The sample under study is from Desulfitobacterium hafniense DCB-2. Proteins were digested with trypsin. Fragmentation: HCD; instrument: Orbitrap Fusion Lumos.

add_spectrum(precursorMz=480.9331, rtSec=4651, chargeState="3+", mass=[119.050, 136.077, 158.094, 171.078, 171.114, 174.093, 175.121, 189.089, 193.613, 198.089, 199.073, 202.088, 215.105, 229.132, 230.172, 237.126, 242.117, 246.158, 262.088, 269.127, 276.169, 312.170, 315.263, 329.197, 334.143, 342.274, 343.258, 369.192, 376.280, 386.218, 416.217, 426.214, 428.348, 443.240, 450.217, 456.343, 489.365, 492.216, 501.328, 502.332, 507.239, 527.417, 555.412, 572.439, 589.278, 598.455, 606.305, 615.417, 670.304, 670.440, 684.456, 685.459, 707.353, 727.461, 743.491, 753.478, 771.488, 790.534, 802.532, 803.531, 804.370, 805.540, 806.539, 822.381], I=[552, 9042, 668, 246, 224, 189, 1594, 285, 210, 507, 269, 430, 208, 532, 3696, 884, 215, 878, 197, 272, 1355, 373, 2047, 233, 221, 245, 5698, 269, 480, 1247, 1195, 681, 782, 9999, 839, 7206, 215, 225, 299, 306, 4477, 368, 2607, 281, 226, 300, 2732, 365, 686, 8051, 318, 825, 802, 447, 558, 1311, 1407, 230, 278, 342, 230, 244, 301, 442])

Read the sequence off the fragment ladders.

The neutral mass is 1439.777 Da for the 3+ precursor at m/z 480.9331.

y series (read from the C-terminus; start 19.018, water plus a proton):
y1 175.121: +156.103 = R
y2 246.158: +71.037 = A
y4 450.217: +204.059 = a gap (could be G + M(+15.99), in either order)
y5 507.239: +57.022 = G
y6 670.304: +163.065 = Y
Final y -> MH+: 770.48 = an unresolved gap

b series, reading in from the N-terminus, initial value a proton (1.007):
b1 343.258: +342.251 = L/I with the terminal +229.16
b2 456.343: +113.085 = L/I
b3 555.412: +99.069 = V
b4 670.440: +115.028 = D
b5 771.488: +101.048 = T

Together the steps give [TMT6plex]-LLVDTYG<gap 204.059>AR, with each open stretch written as its mass. Any L could be I.

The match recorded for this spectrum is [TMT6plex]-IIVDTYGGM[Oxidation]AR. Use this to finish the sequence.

204.059 = GM[Oxidation] (calculated 204.057)
The peptide's calculated mass is 1439.765 Da.

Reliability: high, 99%
Ion assignments: y1 +R 175.121, y2 +A 246.158, y4 +GM[Oxidation] 450.217, y5 +G 507.239, y6 +Y 670.304, b1 +[TMT6plex]-I 343.258, b2 +I 456.343, b3 +V 555.412, b4 +D 670.440, b5 +T 771.488, y1-NH3 158.094, y2-NH3 229.132, y3-CH4SO 329.197, y4-CH4SO 386.218, y5-CH4SO 443.240, y6-CH4SO 606.305, y7-CH4SO 707.353, y8-CH4SO 822.381, b5-H2O 753.478, a1 315.263, a2 428.348, a3 527.417, a5 743.491, internal VD 215.105, internal GGM[Oxidation] 262.088, imm. Y 136.077, cleaved tag 230.172